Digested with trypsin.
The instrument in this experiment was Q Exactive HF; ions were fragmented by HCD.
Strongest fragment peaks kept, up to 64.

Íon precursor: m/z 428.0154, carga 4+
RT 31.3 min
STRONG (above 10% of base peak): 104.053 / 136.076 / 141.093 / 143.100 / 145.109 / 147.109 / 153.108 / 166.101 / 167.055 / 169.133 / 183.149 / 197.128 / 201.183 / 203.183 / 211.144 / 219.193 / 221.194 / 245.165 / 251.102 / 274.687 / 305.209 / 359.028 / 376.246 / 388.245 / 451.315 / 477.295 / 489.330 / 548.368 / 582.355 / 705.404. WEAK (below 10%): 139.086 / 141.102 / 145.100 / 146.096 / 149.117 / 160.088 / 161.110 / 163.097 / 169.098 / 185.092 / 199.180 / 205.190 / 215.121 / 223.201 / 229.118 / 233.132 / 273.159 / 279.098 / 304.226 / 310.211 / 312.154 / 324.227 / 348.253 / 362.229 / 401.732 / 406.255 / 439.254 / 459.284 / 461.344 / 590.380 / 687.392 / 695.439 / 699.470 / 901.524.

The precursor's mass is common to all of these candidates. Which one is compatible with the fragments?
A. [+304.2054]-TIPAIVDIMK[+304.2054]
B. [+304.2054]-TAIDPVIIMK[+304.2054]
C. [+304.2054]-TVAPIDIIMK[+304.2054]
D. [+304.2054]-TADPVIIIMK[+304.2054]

Chosen: B ([+304.2054]-TAIDPVIIMK[+304.2054]).

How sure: 99%
Peak assignments: imm M at 104.053; cleaved tag at 305.209; b1 at 406.255; y1 at 451.315; b2-H2O at 459.284; b2 at 477.295; y2 at 582.355; b3 at 590.380; b4-H2O at 687.392; y3 at 695.439; b4 at 705.404; b6 at 901.524